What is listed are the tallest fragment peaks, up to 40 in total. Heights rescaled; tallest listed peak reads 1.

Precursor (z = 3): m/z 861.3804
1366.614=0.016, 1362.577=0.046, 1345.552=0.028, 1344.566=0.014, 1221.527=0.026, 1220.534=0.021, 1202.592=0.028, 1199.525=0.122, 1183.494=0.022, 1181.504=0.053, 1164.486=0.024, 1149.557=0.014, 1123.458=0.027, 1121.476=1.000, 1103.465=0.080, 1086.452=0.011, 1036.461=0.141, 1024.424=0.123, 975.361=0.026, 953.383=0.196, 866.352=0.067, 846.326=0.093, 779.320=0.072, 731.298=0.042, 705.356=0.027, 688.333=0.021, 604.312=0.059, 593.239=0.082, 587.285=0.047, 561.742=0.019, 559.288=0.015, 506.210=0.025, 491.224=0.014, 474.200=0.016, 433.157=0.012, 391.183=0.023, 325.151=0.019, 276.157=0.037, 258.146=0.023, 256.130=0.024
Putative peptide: AGFTNITSEDYYVPASSWSDDEK (0.99)
Modifications: none
Mass error: +2.4 ppm
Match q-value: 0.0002
Observed mass: 2581.119 Da
Order taken from the database: A1-T4, S8-D10, E22-K23
Ions assigned: 256.130 -> PAS internal; 258.146 -> y2-H2O; 276.157 -> y2; 391.183 -> y3; 433.157 -> TSED internal; 474.200 -> b5-NH3; 491.224 -> b5; 506.210 -> y4; 587.285 -> b6-NH3; 593.239 -> y5; 604.312 -> b6; 688.333 -> b7-NH3; 705.356 -> b7; 779.320 -> y6; 866.352 -> y7; 953.383 -> y8; 1024.424 -> y9; 1036.461 -> b10; 1103.465 -> y19^2; 1121.476 -> y10; 1181.504 -> b11-H2O; 1199.525 -> b11; 1220.534 -> y11; 1221.527 -> y11 M+1; 1344.566 -> b12-H2O; 1345.552 -> b12-NH3; 1362.577 -> b12

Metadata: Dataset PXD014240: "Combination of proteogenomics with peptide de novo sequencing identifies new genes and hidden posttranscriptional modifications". Species of origin: Sordaria macrospora. Experimental condition: strain: R19027 (wild type); genotype: wild type; genome: PRJNA391581; material: mycelium; time: 7 days; medium: BMM liquid medium; method: trypsin digestion, pH 8. Protease for the digest: trypsin.